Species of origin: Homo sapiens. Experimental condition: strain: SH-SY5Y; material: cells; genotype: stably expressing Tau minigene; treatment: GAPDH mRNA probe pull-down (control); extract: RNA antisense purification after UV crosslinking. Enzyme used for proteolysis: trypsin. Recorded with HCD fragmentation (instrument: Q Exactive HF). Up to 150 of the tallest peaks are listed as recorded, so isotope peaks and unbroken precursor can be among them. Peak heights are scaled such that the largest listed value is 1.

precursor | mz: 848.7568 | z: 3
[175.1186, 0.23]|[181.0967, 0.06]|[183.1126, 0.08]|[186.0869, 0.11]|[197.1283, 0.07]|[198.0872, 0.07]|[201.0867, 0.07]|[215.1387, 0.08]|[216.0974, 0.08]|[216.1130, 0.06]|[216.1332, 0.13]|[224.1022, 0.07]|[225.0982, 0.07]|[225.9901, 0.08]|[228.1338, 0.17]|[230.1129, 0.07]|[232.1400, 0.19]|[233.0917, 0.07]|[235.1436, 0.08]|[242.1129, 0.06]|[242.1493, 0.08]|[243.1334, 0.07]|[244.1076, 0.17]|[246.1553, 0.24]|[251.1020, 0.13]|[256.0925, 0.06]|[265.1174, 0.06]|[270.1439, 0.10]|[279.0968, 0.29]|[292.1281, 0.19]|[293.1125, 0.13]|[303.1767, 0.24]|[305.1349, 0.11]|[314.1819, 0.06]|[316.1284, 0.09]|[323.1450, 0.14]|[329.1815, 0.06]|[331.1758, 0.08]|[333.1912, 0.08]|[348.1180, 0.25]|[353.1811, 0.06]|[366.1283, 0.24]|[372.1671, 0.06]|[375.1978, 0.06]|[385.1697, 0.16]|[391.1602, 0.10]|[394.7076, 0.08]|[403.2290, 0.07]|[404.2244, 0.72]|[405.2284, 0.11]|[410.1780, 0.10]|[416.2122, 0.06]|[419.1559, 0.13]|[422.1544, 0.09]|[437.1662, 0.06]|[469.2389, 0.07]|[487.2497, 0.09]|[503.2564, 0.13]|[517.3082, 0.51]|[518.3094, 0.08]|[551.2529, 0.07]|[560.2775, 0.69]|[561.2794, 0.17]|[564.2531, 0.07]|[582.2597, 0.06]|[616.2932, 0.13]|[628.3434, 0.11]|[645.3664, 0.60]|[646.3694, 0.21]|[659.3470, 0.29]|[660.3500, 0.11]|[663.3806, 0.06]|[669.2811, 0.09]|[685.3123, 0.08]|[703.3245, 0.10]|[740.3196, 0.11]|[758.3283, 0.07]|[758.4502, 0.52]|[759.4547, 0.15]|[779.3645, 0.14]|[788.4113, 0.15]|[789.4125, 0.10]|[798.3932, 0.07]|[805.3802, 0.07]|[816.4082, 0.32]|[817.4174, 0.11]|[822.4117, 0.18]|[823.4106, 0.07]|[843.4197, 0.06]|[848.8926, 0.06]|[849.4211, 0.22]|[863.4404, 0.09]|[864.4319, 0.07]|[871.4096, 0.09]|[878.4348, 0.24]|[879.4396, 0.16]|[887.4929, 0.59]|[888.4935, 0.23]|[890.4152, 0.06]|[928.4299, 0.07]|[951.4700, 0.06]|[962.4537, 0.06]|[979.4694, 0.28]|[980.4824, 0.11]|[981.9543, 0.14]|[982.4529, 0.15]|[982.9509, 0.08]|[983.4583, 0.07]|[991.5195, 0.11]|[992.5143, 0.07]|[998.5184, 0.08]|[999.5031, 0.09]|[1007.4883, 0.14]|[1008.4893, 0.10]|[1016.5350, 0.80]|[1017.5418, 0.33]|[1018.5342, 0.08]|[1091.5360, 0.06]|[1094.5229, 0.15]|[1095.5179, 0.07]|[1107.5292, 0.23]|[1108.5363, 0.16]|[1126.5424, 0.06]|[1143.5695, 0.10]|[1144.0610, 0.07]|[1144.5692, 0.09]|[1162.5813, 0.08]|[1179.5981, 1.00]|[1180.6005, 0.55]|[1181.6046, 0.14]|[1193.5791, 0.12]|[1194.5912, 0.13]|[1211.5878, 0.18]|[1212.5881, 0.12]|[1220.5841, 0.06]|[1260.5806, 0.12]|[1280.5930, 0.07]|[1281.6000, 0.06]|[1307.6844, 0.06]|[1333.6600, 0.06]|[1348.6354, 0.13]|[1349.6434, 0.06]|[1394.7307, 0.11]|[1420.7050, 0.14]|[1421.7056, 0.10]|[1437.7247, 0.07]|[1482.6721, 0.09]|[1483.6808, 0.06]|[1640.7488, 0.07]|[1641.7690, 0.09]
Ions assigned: -
Suggested sequence: none found